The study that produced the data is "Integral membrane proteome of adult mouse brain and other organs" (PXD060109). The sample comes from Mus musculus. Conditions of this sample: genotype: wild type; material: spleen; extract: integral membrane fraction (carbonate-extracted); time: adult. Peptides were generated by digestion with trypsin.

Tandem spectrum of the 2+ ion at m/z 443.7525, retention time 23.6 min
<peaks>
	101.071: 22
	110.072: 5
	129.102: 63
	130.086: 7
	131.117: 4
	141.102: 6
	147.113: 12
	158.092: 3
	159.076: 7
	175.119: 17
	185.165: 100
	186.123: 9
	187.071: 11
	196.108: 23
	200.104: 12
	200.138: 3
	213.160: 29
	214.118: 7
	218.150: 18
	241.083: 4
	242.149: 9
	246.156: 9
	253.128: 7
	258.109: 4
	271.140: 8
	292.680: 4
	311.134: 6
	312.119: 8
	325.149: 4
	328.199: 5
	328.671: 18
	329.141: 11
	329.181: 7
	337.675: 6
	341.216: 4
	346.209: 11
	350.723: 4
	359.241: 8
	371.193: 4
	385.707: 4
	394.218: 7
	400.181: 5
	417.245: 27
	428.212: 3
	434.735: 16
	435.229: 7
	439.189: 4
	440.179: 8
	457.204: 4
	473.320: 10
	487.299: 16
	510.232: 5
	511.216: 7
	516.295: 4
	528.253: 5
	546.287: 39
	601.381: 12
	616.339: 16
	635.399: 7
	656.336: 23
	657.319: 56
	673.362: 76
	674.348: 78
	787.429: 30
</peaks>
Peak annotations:
  101.071 imm(Q)
  129.102 y1-H2O
  130.086 y1-NH3
  147.113 y1
  185.165 a2
  200.104 internal-AQ
  200.138 y2-H2O
  213.160 b2
  218.150 y2
  242.149 internal-LQ
  258.109 internal-QE
  271.140 internal-AQA
  328.199 y3-H2O
  328.671 y6-H2O^2+
  329.181 y3-NH3
  337.675 y6^2+
  341.216 b3
  346.209 y3
  371.193 internal-LQE
  385.707 y7-NH3^2+
  394.218 y7^2+
  400.181 internal-EAQA
  417.245 y4
  457.204 internal-QEAQ
  546.287 y5
  656.336 y6-H2O
  657.319 y6-NH3
  674.348 y6
  787.429 y7
Candidate peptides:
1) VLQEAQAK - very strong
Mods: none
Elemental formula: C38H67N11O13
Calculated mass: 885.4920 Da
Error: -1.7 ppm
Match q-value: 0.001
Neutral mass: 885.490 Da